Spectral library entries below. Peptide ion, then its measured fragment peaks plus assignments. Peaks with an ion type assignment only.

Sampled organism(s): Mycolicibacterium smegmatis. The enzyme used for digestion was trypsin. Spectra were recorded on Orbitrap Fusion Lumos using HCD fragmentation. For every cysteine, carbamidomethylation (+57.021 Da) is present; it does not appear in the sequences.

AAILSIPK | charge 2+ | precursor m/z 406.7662
115.086 22 a2
129.101 14 y1-H2O
143.081 22 b2
226.153 11 y2-H2O
244.164 100 y2
296.196 9 int(ILS-H2O)
314.206 5 int(ILS)
444.279 16 y4
557.363 27 y5
670.445 11 y6
How sure: 99%

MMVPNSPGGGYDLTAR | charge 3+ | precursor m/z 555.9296
212.102 61 int(PN)
235.092 38 a2
263.087 34 b2
299.134 47 int(PNS)
347.203 35 y3
460.286 68 y4
503.749 79 y10²⁺
575.311 100 y5
660.287 24 b6
795.398 28 y7
852.415 43 y8
909.437 97 y9
1006.492 72 y10
How sure: 99%

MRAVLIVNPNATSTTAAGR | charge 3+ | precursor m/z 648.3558
184.107 5 int(NP-CO)
212.102 26 int(NP)
232.140 7 y2
283.139 8 int(PNA)
303.176 12 y3
374.214 12 y4
475.259 13 y5
514.760 13 y11-H2O²⁺
523.763 41 y11²⁺
571.338 22 b5
576.308 24 y6
590.335 16 b11²⁺
642.679 9 precursor-NH3³⁺
663.339 46 y7
684.420 43 b6
755.496 12 a7
764.388 50 y8
783.488 48 b7
835.424 33 y9
897.531 100 b8
949.466 17 y10
1029.499 9 y11-NH3
1046.520 26 y11
How sure: 99%